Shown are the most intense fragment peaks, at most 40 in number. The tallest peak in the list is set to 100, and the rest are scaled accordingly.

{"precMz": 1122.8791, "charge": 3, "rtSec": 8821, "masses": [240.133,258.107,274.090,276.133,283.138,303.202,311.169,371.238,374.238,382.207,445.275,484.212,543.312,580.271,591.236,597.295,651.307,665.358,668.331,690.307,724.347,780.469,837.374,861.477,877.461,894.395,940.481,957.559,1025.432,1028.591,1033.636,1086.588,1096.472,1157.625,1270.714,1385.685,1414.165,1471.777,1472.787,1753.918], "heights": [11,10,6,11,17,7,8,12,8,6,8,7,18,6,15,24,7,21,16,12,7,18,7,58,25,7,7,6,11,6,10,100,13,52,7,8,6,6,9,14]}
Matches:
1) DAFQEVFGMAMVTGEPGQSNIAPQPVGYAAGVK	secure, 99%
Error: +2.8 ppm | Cleavages seen: 16 of 32 | Protein match: Proline-rich coiled-coil 1 (PRRC1, A0A671VMJ7) | Position in protein: 264-296 | Taxon: Sparus aurata | Measured neutral mass: 3365.615 Da | Order not fixed by the main ion series: D1-E5, M11-E15, P16-Q18, S19-N20, P23-Q24, P25-V26, G27-Y28, G31-K33
Annotated peaks: y11+ (1086.588); y9+ (861.477); y12+ (1157.625); y18++ (877.461); PGQSNI internal (597.295); y7+ (665.358); PGQ internal (283.138); b5+ (591.236); y18+ (1753.918); b10+ (1096.472); b6+ (690.307); b9+ (1025.432); FQ internal (276.133); QE internal (258.107); y15+ isotope (1472.787); y5+ (445.275); y4+ (374.238); y13+ (1270.714); PGQSN internal (484.212); b8+ (894.395); y3+ (303.202); b7+ (837.374); y15+ (1471.777); QPVG internal (382.207)

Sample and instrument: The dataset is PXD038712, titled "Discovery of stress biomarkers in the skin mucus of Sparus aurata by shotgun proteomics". Material from Sparus aurata was analysed. Recorded for this sample: material: skin mucus; treatment: hypoxia. Enzyme used for proteolysis: trypsin. The data come from Q Exactive.